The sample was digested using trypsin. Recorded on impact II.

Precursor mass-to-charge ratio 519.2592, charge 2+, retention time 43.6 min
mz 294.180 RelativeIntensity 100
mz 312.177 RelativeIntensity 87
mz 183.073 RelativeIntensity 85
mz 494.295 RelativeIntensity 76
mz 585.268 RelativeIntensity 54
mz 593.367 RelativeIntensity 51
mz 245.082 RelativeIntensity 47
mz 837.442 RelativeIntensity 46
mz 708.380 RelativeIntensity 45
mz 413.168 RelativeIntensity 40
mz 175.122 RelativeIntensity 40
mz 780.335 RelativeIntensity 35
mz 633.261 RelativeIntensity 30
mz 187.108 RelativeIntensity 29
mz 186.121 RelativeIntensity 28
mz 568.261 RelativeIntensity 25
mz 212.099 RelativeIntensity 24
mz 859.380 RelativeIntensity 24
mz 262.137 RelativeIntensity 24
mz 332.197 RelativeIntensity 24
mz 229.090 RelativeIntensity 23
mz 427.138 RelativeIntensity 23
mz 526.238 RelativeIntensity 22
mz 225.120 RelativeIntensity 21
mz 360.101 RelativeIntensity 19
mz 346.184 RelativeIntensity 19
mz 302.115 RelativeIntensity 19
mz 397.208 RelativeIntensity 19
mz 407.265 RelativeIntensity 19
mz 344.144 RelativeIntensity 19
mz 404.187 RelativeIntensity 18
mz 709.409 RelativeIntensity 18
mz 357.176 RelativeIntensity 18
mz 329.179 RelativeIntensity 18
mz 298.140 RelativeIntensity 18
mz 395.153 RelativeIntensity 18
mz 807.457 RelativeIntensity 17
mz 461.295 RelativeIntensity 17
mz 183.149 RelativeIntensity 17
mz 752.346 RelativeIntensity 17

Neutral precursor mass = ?
Mass (neutral) 1036.504 Da, computed as (m/z − 1.00728) × 2.

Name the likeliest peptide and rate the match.
EAEDVSIFK, 0.99

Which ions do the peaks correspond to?
294.180 (y2), 183.073 (b2-H2O), 494.295 (y4), 593.367 (y5), 837.442 (y7), 708.380 (y6), 427.138 (b4-H2O), 346.184 (y6-NH3++), 407.265 (y3), 344.144 (int EDV)

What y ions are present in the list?
y2, y3, y4, y5, y6 and y7.

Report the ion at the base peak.
For m/z 294.180, the assignment is y2: the last 2 residues (FK), charge 1+.